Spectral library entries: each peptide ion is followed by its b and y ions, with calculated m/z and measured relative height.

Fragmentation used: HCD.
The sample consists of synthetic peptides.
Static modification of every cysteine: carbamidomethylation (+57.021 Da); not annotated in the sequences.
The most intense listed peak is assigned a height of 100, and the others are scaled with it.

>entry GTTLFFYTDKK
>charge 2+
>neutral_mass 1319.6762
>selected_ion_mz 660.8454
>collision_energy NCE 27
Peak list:
147.11/11 = y1
159.08/8 = b2
260.12/24 = b3
275.21/34 = y2
373.21/17 = b4
390.23/7 = y3
401.21/1 = y6^2+
474.74/9 = y7^2+
491.28/14 = y4
520.28/8 = b5
531.29/16 = y8^2+
581.81/38 = y9^2+
632.33/6 = y10^2+
654.35/34 = y5
667.34/4 = b6
801.41/67 = y6
830.41/2 = b7
931.46/3 = b8
948.48/100 = y7
1046.48/2 = b9
1061.57/22 = y8
1162.61/12 = y9
1174.58/1 = b10

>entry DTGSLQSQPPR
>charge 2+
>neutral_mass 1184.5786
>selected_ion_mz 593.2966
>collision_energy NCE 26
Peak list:
175.12/4 = y1
217.08/11 = b2
272.17/5 = y2
274.10/3 = b3
356.69/2 = y6^2+
361.14/16 = b4
369.22/100 = y3
413.23/4 = y7^2+
456.75/2 = y8^2+
474.22/9 = b5
485.26/6 = y9^2+
497.28/13 = y4
535.78/2 = y10^2+
584.32/64 = y5
602.28/12 = b6
689.31/5 = b7
712.37/59 = y6
817.37/14 = b8
825.46/25 = y7
912.49/9 = y8
914.42/1 = b9
969.51/20 = y9

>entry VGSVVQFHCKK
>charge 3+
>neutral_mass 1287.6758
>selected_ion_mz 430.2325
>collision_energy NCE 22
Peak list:
147.11/6 = y1
157.10/9 = b2
244.13/2 = b3
473.75/9 = y7^2+
523.28/8 = y8^2+
566.80/31 = y9^2+
572.30/2 = y4
595.31/100 = y10^2+
847.42/3 = y6

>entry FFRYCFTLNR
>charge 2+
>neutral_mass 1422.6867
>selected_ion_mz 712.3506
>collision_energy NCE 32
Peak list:
175.12/92 = y1
289.16/7 = y2
295.14/18 = b2
402.25/10 = y3
451.25/36 = b3
503.29/21 = y4
511.73/10 = b7^2+
565.28/12 = y8^2+
638.82/18 = y9^2+
650.36/29 = y5
774.34/13 = b5
810.39/50 = y6
921.41/19 = b6
973.46/100 = y7
1022.46/32 = b7
1135.54/29 = b8
1249.58/51 = b9

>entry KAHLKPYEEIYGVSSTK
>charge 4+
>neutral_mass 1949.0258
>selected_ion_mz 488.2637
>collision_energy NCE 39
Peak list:
113.07/1 = b3^3+
147.11/33 = y1
168.10/1 = y3^2+
200.14/12 = b2
211.62/3 = y4^2+
248.16/42 = y2
261.15/2 = y5^2+
335.19/32 = y3
337.20/18 = b3
371.19/2 = y7^2+
419.75/5 = b7^2+
422.22/100 = y4
450.28/27 = b4
484.27/13 = b8^2+
492.26/3 = y9^2+
521.29/20 = y5
548.79/42 = b9^2+
568.30/3 = b15^3+
578.31/94 = y6
605.33/14 = b10^2+
741.38/28 = y7
838.49/2 = b7
854.46/1 = y8
967.54/4 = b8
1096.58/10 = b9

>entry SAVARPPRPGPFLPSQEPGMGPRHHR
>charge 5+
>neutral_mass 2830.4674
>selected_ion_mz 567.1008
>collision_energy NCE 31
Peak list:
159.08/3 = b2
175.12/11 = y1
258.14/1 = b3
312.18/1 = y2
329.18/1 = b4
348.85/13 = y9^3+
380.21/1 = y6^2+
445.73/1 = y7^2+
449.24/2 = y3
449.59/1 = b13^3+
474.24/9 = y8^2+
485.28/3 = b5
495.29/9 = b10^2+
495.91/19 = y13^3+
510.96/2 = b15^3+
522.77/100 = y9^2+
543.81/1 = b11^2+
587.29/19 = y10^2+
596.66/1 = b17^3+
617.35/56 = b12^2+
651.32/16 = y11^2+
666.34/1 = y18^3+
673.89/79 = b13^2+
694.83/20 = y12^2+
743.36/28 = y13^2+
765.93/12 = b15^2+
829.96/11 = b16^2+
894.48/5 = b17^2+

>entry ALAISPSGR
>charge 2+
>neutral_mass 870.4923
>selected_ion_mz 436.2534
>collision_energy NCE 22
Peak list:
175.12/3 = y1
185.13/71 = b2
208.62/1 = y4^2+
232.14/1 = y2
252.13/4 = y5^2+
256.17/59 = b3
308.67/3 = y6^2+
319.17/1 = y3
344.19/8 = y7^2+
369.25/11 = b4
400.73/4 = y8^2+
416.23/37 = y4
456.28/6 = b5
503.26/100 = y5
616.34/46 = y6
687.38/91 = y7
800.46/1 = y8

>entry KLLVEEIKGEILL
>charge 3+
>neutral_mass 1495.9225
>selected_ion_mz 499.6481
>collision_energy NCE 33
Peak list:
132.10/100 = y1
242.19/10 = b2
245.19/16 = y2
355.27/14 = b3
454.34/17 = b4
505.82/4 = b9^2+
570.34/43 = b10^2+
583.38/9 = b5
626.88/31 = b11^2+
683.42/4 = b12^2+
712.42/13 = b6
825.51/27 = b7
953.60/6 = b8
1010.62/1 = b9
1139.67/5 = b10
1252.75/3 = b11